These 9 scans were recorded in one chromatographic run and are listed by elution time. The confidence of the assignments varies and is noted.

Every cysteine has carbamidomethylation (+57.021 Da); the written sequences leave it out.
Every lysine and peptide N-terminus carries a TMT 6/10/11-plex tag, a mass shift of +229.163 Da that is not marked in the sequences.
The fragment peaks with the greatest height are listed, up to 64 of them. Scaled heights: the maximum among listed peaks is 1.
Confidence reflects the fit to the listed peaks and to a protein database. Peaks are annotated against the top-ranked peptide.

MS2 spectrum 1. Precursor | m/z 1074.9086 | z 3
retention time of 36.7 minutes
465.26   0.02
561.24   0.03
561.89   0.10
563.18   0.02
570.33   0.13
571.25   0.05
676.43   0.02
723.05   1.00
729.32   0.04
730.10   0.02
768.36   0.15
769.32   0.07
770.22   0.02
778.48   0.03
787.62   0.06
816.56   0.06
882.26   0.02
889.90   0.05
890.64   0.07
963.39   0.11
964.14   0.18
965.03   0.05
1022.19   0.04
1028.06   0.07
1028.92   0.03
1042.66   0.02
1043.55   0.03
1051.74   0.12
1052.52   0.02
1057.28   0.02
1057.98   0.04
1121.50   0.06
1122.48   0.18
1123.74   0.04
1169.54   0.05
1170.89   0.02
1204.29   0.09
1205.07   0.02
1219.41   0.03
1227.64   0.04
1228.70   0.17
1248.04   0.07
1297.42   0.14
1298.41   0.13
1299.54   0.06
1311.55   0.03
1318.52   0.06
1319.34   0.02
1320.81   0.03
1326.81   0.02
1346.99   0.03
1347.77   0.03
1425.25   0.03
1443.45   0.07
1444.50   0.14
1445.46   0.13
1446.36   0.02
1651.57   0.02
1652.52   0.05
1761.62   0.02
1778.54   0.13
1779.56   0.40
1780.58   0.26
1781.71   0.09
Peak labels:
561.24 → y8++
570.33 → y3+
571.25 → y3+ isotope
723.05 → y11++
729.32 → b6+
768.36 → y5+
769.32 → y5+ isotope
889.90 → b15++
963.39 → y15++
1051.74 → b18++
1121.50 → y8+
1169.54 → b10+
1204.29 → y19++
1297.42 → b11+
1298.41 → b11+ isotope
1311.55 → y21++
1346.99 → y22++
1425.25 → y24++
1444.50 → y11+
1445.46 → y11+ isotope
1778.54 → b15+
Match: GSGVAQSPQQQPQQQPPQ(deam)PQQPTPPK, 0.30; or GSGVAQSPQQQPQQQPPQPQQ(deam)PTPPK, 0.25; or GSGVAQSPQQQPQQQPPQPQ(deam)QPTPPK, 0.20; or GSGVAQSPQQQPQQQPPQPQQPTPPK with an M+1 precursor, 0.05

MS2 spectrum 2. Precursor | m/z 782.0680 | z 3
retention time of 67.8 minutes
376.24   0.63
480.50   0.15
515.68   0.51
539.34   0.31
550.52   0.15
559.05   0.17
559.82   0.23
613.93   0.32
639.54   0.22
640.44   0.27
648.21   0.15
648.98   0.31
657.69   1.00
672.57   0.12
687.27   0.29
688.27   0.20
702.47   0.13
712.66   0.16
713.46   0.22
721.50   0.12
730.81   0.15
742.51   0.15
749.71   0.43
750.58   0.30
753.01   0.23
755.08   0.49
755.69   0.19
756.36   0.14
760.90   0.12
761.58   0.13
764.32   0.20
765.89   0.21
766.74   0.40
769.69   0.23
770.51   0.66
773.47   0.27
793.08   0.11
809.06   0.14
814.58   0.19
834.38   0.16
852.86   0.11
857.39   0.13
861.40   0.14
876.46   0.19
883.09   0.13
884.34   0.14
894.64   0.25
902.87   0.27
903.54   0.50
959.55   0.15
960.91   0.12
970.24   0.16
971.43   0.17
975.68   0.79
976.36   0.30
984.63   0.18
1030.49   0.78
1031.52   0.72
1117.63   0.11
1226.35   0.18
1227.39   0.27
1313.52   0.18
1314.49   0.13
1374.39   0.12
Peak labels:
376.24 → y1+
515.68 → b8++
539.34 → y2+
613.93 → b10++
640.44 → y3+
657.69 → y9++
687.27 → b11++
730.81 → b12++
749.71 → y11++
852.86 → b14++
902.87 → b15++
959.55 → b7+
975.68 → b16-H2O++
984.63 → b16++
1030.49 → b8+
1117.63 → y7+
Match: VTDANDNAPVFSQDTYK with an M+1 precursor, 0.98

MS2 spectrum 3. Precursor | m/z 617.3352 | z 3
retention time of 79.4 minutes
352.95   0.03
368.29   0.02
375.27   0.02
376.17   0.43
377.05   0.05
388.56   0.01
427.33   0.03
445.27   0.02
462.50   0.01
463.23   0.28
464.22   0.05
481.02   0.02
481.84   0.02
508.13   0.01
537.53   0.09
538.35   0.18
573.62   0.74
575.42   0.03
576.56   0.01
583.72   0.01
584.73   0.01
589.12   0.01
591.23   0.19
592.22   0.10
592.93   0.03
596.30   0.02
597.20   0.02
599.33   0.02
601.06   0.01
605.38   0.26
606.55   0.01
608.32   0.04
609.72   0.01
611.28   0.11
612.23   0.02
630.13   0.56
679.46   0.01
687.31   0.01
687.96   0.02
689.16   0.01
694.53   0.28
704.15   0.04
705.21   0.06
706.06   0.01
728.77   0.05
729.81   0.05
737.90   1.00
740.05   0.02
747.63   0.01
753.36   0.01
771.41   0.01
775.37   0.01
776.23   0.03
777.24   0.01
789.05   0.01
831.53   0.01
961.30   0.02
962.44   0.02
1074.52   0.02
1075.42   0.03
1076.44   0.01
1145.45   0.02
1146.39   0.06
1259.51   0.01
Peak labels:
376.17 → y1+
377.05 → y1+ isotope
463.23 → y2+
464.22 → y2+ isotope
538.35 → b7++
573.62 → b8++
591.23 → y3+
611.28 → precursor-H2O+++
630.13 → b9++
694.53 → b10++
728.77 → b11-H2O++
737.90 → b11++
962.44 → b6+
1075.42 → b7+
1076.44 → b7+ isotope
1146.39 → b8+
Match: EVDEQ(deam)MLAIQSK, 0.70

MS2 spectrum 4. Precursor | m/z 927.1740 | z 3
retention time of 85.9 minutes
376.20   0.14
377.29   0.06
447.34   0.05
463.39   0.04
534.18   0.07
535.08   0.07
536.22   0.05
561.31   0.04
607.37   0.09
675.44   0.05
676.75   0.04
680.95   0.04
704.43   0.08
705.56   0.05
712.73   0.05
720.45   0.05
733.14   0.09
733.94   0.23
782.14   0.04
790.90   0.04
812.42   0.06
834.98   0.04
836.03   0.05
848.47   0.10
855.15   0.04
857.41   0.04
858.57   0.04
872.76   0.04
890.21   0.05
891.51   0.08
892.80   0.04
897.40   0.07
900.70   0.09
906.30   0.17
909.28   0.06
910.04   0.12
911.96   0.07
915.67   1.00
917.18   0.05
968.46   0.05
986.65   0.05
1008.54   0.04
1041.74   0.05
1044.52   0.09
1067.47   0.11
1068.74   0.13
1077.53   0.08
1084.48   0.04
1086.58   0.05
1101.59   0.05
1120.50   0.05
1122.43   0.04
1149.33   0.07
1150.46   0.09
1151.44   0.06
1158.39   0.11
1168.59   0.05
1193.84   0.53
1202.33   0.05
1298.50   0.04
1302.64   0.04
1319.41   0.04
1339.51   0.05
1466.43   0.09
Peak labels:
376.20 → y1+
607.37 → y3+
720.45 → y4+
733.94 → y11++
790.90 → y12++
897.40 → y14++
968.46 → b8-NH3+
1067.47 → y7+
1084.48 → b9+
1086.58 → b19++
1150.46 → y8-H2O+
1151.44 → y8-H2O+ isotope
1168.59 → y8+
1193.84 → b21-NH3++
1202.33 → b21++
Match: NASAGLNQVNNQGLTPLHLACK with an M+1 precursor, 0.75

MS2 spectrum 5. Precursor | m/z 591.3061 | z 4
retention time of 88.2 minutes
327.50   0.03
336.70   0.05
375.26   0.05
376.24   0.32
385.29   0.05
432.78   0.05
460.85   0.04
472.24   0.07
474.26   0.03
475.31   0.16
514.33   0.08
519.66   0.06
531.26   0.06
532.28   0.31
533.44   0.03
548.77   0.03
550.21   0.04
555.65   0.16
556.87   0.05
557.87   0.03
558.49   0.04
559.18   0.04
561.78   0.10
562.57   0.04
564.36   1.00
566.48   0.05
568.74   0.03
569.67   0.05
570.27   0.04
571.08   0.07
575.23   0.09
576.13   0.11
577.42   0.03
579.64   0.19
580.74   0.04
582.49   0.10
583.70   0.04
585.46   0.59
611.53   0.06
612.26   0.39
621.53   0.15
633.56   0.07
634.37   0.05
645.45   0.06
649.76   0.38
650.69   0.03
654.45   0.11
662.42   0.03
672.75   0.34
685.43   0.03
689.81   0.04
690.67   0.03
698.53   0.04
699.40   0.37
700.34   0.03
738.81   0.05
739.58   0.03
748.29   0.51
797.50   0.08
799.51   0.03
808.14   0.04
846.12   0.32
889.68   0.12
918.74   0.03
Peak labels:
472.24 → b2+
532.28 → y13+++
564.36 → y14+++
585.46 → b3+
748.29 → y12++
797.50 → y13++
846.12 → y14++
889.68 → y15++
Match: EILSPVDIIDRN(deam)NHHNM(ox)V, 0.40; or EILSPVDIIDRNN(deam)HHNM(ox)V, 0.35; or EILSPVDIIDRNNHHN(deam)M(ox)V, 0.20
The doubt is over which residue is modified.

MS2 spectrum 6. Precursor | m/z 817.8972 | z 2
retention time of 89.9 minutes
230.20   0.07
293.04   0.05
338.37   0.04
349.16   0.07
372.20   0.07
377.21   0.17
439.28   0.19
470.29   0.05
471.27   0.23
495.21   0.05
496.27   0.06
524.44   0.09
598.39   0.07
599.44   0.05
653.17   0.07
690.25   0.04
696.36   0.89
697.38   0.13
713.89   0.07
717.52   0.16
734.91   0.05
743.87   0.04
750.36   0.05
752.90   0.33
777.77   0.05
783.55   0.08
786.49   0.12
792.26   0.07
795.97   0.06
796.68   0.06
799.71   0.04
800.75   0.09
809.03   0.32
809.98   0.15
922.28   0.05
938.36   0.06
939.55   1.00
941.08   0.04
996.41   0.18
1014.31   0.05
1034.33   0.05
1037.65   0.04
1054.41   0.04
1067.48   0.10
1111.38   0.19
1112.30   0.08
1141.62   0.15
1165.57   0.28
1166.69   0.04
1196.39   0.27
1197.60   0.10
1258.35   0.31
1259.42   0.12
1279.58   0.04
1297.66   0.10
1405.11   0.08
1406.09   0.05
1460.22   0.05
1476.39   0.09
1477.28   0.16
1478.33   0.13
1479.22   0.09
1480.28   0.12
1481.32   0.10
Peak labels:
338.37 → y2+
349.16 → a1+
377.21 → b1+
439.28 → y3+
470.29 → y7++
496.27 → a2+
524.44 → b2+
696.36 → b4+
697.38 → b4+ isotope
792.26 → b5-H2O+
809.03 → precursor-H2O++
922.28 → y7-NH3+
939.55 → y7+
996.41 → b6+
1054.41 → y8+
1067.48 → b7+
1111.38 → y9+
1112.30 → y9+ isotope
1196.39 → b8+
1258.35 → y10+
1259.42 → y10+ isotope
1279.58 → b9-H2O+
1297.66 → b9+
Match: FFGN(deam)NWAETYR, 0.99

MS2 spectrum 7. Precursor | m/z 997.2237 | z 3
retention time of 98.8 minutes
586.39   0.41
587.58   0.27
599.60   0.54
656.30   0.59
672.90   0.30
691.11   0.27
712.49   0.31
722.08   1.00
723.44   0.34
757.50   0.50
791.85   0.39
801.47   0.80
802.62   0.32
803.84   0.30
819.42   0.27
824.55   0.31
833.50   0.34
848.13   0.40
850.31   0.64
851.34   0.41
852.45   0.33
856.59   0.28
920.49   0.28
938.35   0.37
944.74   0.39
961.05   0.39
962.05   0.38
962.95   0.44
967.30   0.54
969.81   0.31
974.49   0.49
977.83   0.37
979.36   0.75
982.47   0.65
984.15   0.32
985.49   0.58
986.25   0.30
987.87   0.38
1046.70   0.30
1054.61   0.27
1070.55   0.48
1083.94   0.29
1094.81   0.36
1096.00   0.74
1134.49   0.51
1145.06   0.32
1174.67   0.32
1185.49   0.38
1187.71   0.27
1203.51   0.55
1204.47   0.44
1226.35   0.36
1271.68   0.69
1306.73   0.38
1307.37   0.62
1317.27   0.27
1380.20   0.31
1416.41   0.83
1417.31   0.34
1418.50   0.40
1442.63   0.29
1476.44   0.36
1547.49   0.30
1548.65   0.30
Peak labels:
801.47 → b3+ or y19+++
850.31 → y5+
851.34 → y5+ isotope
938.35 → y14++
1094.81 → y17++
1134.49 → b16++
1187.71 → a7+
1203.51 → y8+
1204.47 → y8+ isotope
1271.68 → b18++
1307.37 → b19++
1476.44 → y10+
1547.49 → y11+
1548.65 → y11+ isotope
Match: KVDGQQTIIACIESHQFQAK with an M+1 precursor, 0.75; or KVDGQQ(deam)TIIACIESHQFQAK, 0.10; or KVDGQ(deam)QTIIACIESHQFQAK, 0.05

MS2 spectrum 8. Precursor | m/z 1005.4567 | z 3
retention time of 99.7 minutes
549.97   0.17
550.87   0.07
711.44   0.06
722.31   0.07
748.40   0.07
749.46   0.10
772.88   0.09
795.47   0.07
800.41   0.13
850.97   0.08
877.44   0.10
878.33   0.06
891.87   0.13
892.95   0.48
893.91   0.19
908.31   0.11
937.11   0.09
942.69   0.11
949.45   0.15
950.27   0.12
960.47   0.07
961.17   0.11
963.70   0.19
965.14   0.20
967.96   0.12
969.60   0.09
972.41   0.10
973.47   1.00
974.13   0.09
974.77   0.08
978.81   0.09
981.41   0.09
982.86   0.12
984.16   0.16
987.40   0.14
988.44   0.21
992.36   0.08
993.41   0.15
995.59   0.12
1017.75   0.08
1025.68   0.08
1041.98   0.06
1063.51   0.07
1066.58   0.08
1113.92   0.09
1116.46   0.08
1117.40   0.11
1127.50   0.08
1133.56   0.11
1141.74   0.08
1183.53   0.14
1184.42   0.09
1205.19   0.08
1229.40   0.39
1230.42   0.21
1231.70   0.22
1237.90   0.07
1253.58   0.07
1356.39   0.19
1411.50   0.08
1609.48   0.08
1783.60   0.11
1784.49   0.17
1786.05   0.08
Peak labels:
748.40 → y6+
800.41 → y13++
908.31 → y7+
995.59 → b17++
1041.98 → y18++
1116.46 → b9+
1183.53 → y9+
1184.42 → y9+ isotope
1229.40 → b10+
1230.42 → b10+ isotope
1783.60 → y15+
Match: CPEGVASSVLPSGDLMCDCPQGYQR with an M+2 precursor, 0.75

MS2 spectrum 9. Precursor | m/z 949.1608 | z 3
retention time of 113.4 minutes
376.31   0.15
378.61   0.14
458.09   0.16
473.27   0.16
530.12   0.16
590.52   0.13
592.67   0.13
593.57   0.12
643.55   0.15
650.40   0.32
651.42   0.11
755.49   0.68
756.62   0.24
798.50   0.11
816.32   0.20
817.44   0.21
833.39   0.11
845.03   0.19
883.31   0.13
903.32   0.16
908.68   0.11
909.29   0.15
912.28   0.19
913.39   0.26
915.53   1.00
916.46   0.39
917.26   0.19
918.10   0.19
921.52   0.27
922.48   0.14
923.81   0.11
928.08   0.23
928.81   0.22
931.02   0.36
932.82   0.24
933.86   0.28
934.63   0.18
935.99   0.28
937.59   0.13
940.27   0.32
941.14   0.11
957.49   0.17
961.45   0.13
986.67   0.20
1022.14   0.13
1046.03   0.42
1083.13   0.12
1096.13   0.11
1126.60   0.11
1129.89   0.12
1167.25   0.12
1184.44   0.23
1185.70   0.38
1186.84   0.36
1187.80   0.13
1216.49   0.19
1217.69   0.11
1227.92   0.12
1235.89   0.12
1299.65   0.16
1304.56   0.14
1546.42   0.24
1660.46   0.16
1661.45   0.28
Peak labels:
376.31 → y1+
473.27 → y2+
590.52 → b4+
643.55 → b11-H2O++
650.40 → y10++
755.49 → y5+
756.62 → y5+ isotope
798.50 → b6-H2O+
915.53 → y6+
916.46 → y6+ isotope
986.67 → y7+ or y16++
1184.44 → y9+
1216.49 → b10+
1299.65 → y10+
Match: SSSVLLGDDLSLEDPTACPQGPK with an M+1 precursor, 0.30

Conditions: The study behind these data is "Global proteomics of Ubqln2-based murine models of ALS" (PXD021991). Species in the dataset: Homo sapiens and Mus musculus. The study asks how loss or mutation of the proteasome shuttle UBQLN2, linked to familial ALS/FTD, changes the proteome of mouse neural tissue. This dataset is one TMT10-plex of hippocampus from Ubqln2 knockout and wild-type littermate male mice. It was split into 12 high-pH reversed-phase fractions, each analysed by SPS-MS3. The peptides come from proteins digested with trypsin. How were the ions fragmented? By CID. Fragments were measured at unit resolution, so match them within 0.5 m/z.